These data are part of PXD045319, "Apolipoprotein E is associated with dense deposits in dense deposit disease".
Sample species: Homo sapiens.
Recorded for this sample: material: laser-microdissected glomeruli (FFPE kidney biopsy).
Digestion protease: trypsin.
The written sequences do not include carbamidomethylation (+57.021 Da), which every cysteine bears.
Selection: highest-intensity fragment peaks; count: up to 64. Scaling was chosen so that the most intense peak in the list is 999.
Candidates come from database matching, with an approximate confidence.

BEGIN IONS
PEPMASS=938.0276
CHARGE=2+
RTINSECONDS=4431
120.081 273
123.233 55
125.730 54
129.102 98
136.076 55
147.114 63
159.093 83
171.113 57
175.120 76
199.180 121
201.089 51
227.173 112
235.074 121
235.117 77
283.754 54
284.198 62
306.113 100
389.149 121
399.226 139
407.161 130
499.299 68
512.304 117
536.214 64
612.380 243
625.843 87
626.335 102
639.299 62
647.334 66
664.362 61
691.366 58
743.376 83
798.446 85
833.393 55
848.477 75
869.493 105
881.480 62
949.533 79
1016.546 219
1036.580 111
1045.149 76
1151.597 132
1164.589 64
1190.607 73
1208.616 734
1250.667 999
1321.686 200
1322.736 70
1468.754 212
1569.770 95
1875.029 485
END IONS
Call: LIGLDIPHFAADLPLNR
Conf.: very high, 99%
Elemental formula: C87H139N23O23
Error: -0.4 ppm
Share of listed intensity explained: 40%
Bond coverage: 11 of 16
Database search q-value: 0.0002
From protein: Receptor-type tyrosine-protein phosphatase O (PTPRO, Q16827)
Neutral mass: 1874.041 Da
Order taken from the database: L4-D5, P7-H8, A11-D12, P14-N16
Ion assignments: 120.08 immonium F, 175.12 y1, 199.18 a2, 227.17 b2, 284.20 b3, 399.23 int(IGLD), 499.30 y4, 512.30 b5, 612.38 y5, 625.84 y11²⁺, 798.45 y7, 869.49 y8, 881.48 y16²⁺, 1016.55 y9, 1250.67 y11